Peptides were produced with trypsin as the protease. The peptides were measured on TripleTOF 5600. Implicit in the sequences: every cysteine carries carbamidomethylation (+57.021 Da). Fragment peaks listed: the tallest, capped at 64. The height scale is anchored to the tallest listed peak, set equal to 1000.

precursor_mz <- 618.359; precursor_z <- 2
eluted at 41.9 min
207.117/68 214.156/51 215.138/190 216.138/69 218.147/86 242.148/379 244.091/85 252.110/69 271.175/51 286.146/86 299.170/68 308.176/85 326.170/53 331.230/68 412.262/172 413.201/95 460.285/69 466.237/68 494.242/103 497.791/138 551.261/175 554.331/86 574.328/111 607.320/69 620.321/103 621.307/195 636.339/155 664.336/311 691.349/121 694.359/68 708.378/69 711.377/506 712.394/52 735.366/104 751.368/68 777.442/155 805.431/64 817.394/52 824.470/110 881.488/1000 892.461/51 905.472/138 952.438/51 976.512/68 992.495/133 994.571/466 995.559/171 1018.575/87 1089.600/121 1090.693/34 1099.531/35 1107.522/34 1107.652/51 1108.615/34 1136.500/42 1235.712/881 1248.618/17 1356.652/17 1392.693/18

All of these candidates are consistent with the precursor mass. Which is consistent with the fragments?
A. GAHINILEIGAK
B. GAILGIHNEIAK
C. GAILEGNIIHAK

B.

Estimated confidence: 99%
Ions assigned:
| m/z | ion |
|---|---|
| 218.147 | y2 |
| 331.230 | y3 |
| 460.285 | y4 |
| 574.328 | y5 |
| 711.377 | y6 |
| 824.470 | y7 |
| 881.488 | y8 |
| 994.571 | y9 |
| 497.791 | y9²⁺ |
| 1107.652 | y10 |
| 554.331 | y10²⁺ |
| 242.148 | b3 |
| 412.262 | b5 |
| 905.472 | b9 |
| 1018.575 | b10 |
| 1089.600 | b11 |
| 694.359 | y6-NH3 |
| 214.156 | a3 |
| 1235.712 | precursor |
| 252.110 | internal-HN |